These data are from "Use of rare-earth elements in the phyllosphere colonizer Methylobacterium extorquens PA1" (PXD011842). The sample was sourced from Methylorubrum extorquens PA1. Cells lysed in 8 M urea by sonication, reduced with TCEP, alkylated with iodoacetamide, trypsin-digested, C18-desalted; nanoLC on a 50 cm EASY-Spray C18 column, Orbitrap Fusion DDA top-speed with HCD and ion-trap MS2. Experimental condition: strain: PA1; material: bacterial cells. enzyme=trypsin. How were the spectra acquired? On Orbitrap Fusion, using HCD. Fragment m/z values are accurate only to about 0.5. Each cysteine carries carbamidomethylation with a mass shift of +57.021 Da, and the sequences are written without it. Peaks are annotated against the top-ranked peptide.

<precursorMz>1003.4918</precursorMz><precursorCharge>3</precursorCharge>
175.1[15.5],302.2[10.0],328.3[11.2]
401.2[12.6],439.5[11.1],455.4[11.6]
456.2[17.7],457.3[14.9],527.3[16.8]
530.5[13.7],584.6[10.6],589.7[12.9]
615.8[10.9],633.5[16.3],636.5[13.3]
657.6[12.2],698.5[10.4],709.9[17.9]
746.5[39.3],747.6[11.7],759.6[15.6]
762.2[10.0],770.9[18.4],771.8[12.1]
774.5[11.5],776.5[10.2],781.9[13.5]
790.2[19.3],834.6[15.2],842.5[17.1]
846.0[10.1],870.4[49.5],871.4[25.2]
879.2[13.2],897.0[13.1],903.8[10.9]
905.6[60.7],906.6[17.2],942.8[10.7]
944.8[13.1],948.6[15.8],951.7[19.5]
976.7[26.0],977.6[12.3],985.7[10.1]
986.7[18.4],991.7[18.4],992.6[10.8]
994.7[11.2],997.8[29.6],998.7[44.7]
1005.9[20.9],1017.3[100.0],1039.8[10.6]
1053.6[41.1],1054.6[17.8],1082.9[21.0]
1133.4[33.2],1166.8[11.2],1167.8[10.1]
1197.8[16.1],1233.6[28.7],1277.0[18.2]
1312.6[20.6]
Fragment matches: 175.1 y1; 456.2 y4; 584.6 y5; 698.5 y6; 1053.6 y10; 1166.8 y11; 633.5 y12^2; 746.5 y14^2; 790.2 y15^2; 1017.3 y20^2; 1082.9 y21^2; 1133.4 y22^2; 1197.8 y23^2; 1312.6 y26^2; 976.7 b10; 759.6 b16^2; 302.2 y3-17; 1277.0 y25^2 or b26^2; 997.8 precursor-18^3; 977.6 b10 isotope; 1054.6 y10 isotope; 1167.8 y11 isotope
Top hit: AADKASAETMPGSNVSPEVLGAVQNQHSGR [very strong]
Mods: none; Elemental formula: C123H202N40O46S; Calculated monoisotopic mass: 3007.4418 Da; Precursor error: +3.9 ppm; Explained intensity: 42%; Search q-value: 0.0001; Precursor neutral mass: 3007.454 Da